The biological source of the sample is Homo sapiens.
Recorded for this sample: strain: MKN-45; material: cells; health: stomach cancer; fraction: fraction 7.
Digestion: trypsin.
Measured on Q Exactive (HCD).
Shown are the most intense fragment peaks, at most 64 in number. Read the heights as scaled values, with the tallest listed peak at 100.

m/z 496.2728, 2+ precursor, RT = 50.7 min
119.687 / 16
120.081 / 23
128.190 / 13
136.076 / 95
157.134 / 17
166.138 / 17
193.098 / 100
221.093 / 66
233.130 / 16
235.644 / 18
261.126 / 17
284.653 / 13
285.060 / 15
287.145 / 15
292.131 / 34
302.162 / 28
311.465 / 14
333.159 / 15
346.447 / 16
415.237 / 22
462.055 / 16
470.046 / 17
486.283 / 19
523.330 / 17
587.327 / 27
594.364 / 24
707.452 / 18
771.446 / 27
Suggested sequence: GYALTAIM(ox)K(+8)
Chance of being right: 80%
Competing matches: GYALTALM(ox)K(+8) (confidence 20%)
These differ only by I and L, which have the same mass.
Neutral mass: 990.531 Da
Peaks accounted for for the first candidate: 193.098 a2, 136.076 Y immonium, 221.093 b2, 292.131 b3, 302.162 y2, 587.327 y5, 771.446 y7, 486.283 y4, 707.452 y7-CH4SO, 261.126 internal IM(ox), 523.330 y5-CH4SO, 233.130 internal IM(ox)-CO